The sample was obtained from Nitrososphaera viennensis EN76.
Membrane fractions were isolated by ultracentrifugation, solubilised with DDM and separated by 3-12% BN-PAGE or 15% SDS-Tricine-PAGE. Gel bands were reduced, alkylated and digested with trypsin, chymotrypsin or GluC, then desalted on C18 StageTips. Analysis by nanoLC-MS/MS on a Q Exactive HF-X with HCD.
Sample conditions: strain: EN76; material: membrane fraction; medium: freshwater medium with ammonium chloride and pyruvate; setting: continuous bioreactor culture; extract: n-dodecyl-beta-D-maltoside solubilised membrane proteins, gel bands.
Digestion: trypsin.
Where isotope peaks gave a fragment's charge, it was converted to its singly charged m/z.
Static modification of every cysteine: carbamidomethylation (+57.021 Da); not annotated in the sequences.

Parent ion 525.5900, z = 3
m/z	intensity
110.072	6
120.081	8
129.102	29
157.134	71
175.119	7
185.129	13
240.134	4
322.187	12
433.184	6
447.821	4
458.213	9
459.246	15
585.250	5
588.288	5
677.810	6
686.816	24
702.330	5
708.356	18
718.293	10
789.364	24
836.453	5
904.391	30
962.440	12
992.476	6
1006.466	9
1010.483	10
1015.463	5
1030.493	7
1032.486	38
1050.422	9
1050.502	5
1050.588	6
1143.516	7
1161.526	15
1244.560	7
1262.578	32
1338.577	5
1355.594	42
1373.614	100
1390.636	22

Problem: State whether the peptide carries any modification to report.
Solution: Negative.

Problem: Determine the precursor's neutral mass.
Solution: It comes to 1573.748 Da, via (m/z − 1.00728) × 3.

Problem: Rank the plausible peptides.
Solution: AIQTEKDSNEHFR (high, 99%)

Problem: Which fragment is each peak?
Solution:
* 110.072 = H immonium
* 120.081 = F immonium
* 157.134 = a2
* 175.119 = y1
* 185.129 = b2
* 322.187 = y2
* 459.246 = y3
* 588.288 = y4
* 686.816 = y11-H2O++
* 702.330 = y5
* 789.364 = y6
* 904.391 = y7
* 1015.463 = y8-NH3
* 1032.486 = y8
* 1143.516 = y9-H2O
* 1161.526 = y9
* 1244.560 = y10-H2O
* 1262.578 = y10
* 1373.614 = y11-NH3
* 1390.636 = y11